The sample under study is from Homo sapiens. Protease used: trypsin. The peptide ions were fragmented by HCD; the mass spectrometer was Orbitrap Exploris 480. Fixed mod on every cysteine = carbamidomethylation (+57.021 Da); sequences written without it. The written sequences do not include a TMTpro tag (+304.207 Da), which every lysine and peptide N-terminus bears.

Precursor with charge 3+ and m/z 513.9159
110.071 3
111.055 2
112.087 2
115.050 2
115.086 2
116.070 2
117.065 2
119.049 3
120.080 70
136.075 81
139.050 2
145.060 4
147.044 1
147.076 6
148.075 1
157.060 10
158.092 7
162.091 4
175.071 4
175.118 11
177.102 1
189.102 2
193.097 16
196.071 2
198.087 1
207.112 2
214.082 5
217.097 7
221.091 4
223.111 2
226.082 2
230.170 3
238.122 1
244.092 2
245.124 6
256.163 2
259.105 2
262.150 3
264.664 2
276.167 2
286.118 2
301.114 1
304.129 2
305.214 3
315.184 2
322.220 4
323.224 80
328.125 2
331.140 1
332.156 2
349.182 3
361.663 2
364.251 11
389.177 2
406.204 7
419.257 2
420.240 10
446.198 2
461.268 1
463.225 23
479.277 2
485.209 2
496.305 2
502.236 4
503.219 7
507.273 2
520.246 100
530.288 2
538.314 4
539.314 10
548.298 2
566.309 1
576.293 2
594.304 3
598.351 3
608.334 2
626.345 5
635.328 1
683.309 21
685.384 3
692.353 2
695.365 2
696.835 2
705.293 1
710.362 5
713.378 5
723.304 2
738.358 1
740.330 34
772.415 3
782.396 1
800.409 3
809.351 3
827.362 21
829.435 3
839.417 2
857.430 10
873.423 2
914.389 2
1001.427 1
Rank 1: FSSSSGYGGGSSR (0.99)
PTMs: only the fixed ones | Elemental formula: C58[13C]7H99N17[15N]2O24 | Precursor error: -1.8 ppm | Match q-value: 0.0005 | Taxon: Homo sapiens | Order not fixed by the main ion series: F1-S2
Assignments:
- 112.087: imm R-NH3
- 115.050: GG internal
- 117.065: SG-CO internal
- 120.080: imm F
- 136.075: imm Y
- 145.060: SG internal
- 147.076: SS-CO internal
- 157.060: SS-H2O internal
- 158.092: y1-NH3
- 175.071: SS internal
- 175.118: y1
- 193.097: GY-CO internal
- 221.091: GY internal
- 223.111: y5-H2O++
- 245.124: y2-NH3
- 259.105: GGGS internal
- 262.150: y2
- 305.214: intact tag
- 332.156: y3-NH3
- 349.182: y3
- 361.663: y8-H2O++
- 389.177: y4-NH3
- 406.204: y4
- 446.198: y5-NH3
- 463.225: y5
- 502.236: y6-H2O
- 503.219: y6-NH3
- 520.246: y6
- 539.314: b2
- 598.351: a3
- 608.334: b3-H2O
- 626.345: b3
- 683.309: y7
- 685.384: a4
- 695.365: b4-H2O
- 713.378: b4
- 723.304: y8-NH3
- 740.330: y8
- 772.415: a5
- 782.396: b5-H2O
- 800.409: b5
- 809.351: y9-H2O
- 827.362: y9
- 829.435: a6
- 839.417: b6-H2O
- 857.430: b6
- 914.389: y10
- 1001.427: y11